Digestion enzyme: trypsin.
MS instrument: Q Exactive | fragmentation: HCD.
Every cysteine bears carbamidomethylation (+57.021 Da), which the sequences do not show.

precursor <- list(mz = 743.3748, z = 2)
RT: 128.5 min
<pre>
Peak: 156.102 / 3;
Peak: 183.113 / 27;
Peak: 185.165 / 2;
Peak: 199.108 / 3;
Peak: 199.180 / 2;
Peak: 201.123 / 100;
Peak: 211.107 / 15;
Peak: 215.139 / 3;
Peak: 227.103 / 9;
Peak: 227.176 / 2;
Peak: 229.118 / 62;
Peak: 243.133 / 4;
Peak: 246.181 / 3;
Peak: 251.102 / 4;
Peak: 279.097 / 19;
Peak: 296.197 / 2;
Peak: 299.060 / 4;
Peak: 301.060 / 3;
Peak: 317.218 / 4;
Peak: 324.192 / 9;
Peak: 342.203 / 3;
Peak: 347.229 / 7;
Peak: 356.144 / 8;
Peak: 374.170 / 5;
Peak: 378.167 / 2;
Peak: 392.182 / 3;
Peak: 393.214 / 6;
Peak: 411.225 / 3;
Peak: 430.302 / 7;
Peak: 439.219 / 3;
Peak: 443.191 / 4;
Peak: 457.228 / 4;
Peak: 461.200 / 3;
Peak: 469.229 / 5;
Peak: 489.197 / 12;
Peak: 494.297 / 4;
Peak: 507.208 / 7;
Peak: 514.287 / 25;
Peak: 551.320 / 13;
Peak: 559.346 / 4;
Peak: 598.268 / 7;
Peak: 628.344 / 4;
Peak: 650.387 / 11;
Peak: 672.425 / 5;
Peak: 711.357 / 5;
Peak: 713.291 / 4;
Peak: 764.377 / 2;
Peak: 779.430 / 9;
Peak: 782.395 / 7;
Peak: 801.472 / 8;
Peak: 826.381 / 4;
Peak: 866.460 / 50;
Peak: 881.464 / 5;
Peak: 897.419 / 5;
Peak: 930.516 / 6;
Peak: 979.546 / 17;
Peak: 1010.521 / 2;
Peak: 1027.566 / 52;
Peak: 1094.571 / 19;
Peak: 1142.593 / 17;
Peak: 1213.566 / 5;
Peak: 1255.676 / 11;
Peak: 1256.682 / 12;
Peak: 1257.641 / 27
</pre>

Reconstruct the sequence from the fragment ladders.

The precursor, m/z 743.3748 with charge state 2+, has neutral mass 1484.735 Da.

Reading the y ions from the C-terminus, with water plus a proton (19.018) as the start:
y(n) 347.229: +328.211 = an unread stretch
y(n) 494.297: +147.068 = F
y(n) 551.320: +57.023 = G
y(n) 650.387: +99.067 = V
y(n) 779.430: +129.043 = E
y(n) 866.460: +87.030 = S
y(n) 979.546: +113.086 = L/I
y(n) 1094.571: +115.025 = D
y(n) 1257.641: +163.070 = Y
The gap from the last y ion to the whole peptide (MH+) is 228.10, which corresponds to tentatively D + L/I, or E + V, or M + P, or N + N, order unknown

b series, reading in from the N-terminus, initial value a proton (1.007):
b2 229.118: +228.111 = tentatively D + L/I, or E + V, or M + P, order unknown
b3 392.182: +163.064 = Y
b4 507.208: +115.026 = D

The steps fix {228.111}YDLSEVGF{328.211}, where a mass stands for residues that they leave open. L stands for leucine or isoleucine, which have the same mass.

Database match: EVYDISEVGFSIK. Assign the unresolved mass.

The gap of 228.111 is EV, calculated 228.111.
The gap of 328.211 is SIK, calculated 328.211.
Peptide mass: 1484.740 Da (calculated).

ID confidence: firm
Explained peaks: 201.12 a2, 211.11 b2-H2O, 229.12 b2, 251.10 internal YD-CO, 279.10 internal YD, 347.23 y3, 374.17 b3-H2O, 378.17 internal VYD, 392.18 b3, 489.20 b4-H2O, 494.30 y4, 507.21 b4, 551.32 y5, 650.39 y6, 779.43 y7, 866.46 y8, 979.55 y9, 1094.57 y10, 1257.64 y11
Looks chimeric with: EVLDPEELELAVK/2 at m/z 742.40, with 246.18 y2, 317.22 y3, 342.20 b3, 430.30 y4, 457.23 b4, 559.35 y5, 672.43 y6, 801.47 y7, 930.52 y8, 1027.57 y9, 1142.59 y10, 1255.68 y11